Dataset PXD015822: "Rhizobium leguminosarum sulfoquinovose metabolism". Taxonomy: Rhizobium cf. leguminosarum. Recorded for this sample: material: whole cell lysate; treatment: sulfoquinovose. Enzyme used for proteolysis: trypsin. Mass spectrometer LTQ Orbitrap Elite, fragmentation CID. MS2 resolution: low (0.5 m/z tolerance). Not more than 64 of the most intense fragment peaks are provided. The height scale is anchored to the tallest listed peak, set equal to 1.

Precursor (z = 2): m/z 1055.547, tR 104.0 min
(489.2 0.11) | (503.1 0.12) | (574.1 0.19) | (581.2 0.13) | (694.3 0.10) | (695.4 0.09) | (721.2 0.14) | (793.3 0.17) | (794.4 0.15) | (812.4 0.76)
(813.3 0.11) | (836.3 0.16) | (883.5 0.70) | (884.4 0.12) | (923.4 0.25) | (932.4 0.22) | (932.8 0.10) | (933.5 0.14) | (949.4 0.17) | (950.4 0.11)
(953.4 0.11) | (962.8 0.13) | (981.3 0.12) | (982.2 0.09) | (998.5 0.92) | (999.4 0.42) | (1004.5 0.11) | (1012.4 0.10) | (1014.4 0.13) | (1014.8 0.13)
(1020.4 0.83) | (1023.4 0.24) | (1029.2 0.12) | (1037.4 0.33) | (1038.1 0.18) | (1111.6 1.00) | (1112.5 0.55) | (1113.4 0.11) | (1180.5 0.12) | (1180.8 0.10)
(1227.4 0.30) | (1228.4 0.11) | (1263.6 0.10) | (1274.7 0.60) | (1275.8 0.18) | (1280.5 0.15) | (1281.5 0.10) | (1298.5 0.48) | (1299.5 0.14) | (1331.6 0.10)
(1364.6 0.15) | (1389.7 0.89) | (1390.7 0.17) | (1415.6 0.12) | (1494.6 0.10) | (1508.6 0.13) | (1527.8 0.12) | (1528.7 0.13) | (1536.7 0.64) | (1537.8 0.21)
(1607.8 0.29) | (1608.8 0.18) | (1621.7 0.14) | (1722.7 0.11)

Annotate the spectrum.
489.2: y5
812.4: y8
883.5: y9
998.5: y10
1111.6: y11
1274.7: y12
1389.7: y13
1536.7: y14
1607.8: y15
932.4: y17 2+
503.1: b4
574.1: b5
721.2: b6
836.3: b7
1227.4: b10
1298.5: b11
1508.6: b13
1621.7: b14
1722.7: b15
981.3: b8-H2O
1280.5: b11-H2O
813.3: y8 isotope
884.4: y9 isotope
1228.4: b10 isotope
1275.8: y12 isotope
1299.5: b11 isotope
1390.7: y13 isotope
1537.8: y14 isotope
1608.8: y15 isotope

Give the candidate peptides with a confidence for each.
VM[Oxidation]QQAFDYLDAPILTIAGK
Confidence in the match: near certain

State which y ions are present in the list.
y5, y8, y9, y10, y11, y12, y13, y14, y15 and y17.

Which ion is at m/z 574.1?
You are looking at b5 at m/z 574.1, which corresponds to the first 5 residues (VMQQA), charge 1+.

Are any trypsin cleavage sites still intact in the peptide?
Missed cleavages: none.